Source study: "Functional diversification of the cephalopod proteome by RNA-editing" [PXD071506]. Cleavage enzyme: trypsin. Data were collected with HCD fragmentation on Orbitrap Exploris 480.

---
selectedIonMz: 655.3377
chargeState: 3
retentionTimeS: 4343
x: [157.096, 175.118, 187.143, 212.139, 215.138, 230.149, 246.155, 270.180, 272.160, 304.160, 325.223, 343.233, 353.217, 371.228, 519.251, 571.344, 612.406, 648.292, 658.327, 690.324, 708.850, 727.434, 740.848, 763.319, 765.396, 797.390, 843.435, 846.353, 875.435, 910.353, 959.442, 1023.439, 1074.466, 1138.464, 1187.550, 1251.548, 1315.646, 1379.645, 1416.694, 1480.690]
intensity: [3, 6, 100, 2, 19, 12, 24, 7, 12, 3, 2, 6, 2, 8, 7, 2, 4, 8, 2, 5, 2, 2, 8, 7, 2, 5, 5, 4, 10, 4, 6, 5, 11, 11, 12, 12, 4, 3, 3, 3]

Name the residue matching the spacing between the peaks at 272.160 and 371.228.
The observed gap, 99.068, agrees with the residue mass of valine (V), 99.068.

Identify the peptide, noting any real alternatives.
TIGVITKLDLM[+15.9949]DEGTDAR
How sure: confident, 99%

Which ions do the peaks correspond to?
157.096: int. GV
175.118: y1
187.143: a2
212.139: int. TK-H2O
215.138: b2
230.149: int. TK
246.155: y2
270.180: int. IGV
272.160: b3
343.233: a4
353.217: b4-H2O
371.228: b4
519.251: y5
648.292: y6
658.327: y12-CH4SO^2
690.324: y12^2
708.850: y13-CH4SO^2
740.848: y13^2
763.319: y7
765.396: y14-CH4SO^2
797.390: y14^2
843.435: y16-CH4SO^2
846.353: y8-CH4SO
875.435: y16^2
910.353: y8
959.442: y9-CH4SO
1023.439: y9
1074.466: y10-CH4SO
1138.464: y10
1187.550: y11-CH4SO
1251.548: y11
1315.646: y12-CH4SO
1379.645: y12
1416.694: y13-CH4SO
1480.690: y13

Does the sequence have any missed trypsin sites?
Missed cleavage count: 1; located after K7.

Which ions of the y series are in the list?
y1, y2, y5, y6, y7, y8, y9, y10, y11, y12, y13, y14 and y16.

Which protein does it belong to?
Dynamin-2 (DNM2, P50570, Homo sapiens), residues 200 to 217 (not unique: other genes encoding it, 2).

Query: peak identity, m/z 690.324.
m/z 690.324 is due to y12^2, that is, the last 12 residues (KLDLMDEGTDAR), charge 2+.